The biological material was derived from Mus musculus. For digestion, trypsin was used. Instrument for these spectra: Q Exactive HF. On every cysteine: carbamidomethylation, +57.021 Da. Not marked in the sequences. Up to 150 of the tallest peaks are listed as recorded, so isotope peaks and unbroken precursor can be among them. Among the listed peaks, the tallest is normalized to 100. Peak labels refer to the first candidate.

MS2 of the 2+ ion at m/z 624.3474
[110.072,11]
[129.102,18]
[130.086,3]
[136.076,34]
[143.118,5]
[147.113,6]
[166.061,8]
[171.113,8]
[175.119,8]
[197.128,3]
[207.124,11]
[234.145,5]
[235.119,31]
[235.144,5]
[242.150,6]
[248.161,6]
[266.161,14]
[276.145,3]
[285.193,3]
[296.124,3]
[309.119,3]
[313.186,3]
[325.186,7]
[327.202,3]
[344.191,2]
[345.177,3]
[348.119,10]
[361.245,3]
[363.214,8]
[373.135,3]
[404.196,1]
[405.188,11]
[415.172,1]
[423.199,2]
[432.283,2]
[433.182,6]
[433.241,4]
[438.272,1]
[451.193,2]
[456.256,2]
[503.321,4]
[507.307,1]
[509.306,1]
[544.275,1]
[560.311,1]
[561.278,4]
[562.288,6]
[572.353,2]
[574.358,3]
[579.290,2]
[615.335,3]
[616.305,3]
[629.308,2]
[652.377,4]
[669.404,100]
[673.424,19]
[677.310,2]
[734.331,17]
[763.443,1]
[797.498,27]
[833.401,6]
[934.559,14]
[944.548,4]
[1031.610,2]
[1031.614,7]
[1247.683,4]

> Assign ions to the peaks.
110.072 -> imm. H | 175.119 -> y1 | 296.124 -> b3-H2O | 325.186 -> internal-PVQ | 363.214 -> internal-PHK | 423.199 -> a4 | 433.182 -> b4-H2O | 438.272 -> internal-PVQL | 451.193 -> b4 | 456.256 -> y4-NH3 | 561.278 -> b5-H2O | 572.353 -> y5 | 579.290 -> b5 | 615.335 -> precursor-H2O^2 | 652.377 -> y6-NH3 | 669.404 -> y6 | 797.498 -> y7 | 934.559 -> y8 | 1031.610 -> y9 | 1247.683 -> precursor

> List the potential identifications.
ESPHKPVQLGR, probability 0.99